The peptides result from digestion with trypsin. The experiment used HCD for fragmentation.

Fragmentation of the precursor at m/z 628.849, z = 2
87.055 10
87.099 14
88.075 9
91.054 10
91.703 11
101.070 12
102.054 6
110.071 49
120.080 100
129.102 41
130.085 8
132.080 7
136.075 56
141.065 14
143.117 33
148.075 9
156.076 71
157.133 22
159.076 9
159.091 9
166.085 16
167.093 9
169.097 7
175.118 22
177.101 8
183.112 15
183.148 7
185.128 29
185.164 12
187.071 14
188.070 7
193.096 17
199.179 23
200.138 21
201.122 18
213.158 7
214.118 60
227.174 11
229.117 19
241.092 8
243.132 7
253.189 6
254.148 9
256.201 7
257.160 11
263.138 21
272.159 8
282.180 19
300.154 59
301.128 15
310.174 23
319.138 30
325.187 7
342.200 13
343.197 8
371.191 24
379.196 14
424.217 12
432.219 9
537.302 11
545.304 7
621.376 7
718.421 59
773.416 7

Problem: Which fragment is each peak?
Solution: 156.076: y(1)+ +H | 319.138: y(2)+ +Y | 432.219: y(3)+ +L | 545.304: y(4)+ +L | 773.416: y(6)+ +VE | 187.071: b(2)+ +AD | 300.154: b(3)+ +I | 371.191: b(4)+ +A | 301.128: y(2)-H2O+ | 159.076: a(2)+ | 272.159: a(3)+ | 343.197: a(4)+ | 342.200: int LVE | 102.054: imm. E | 110.071: imm. H | 136.075: imm. Y

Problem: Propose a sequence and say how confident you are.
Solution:
- ADIALVELLYH, very high, 99%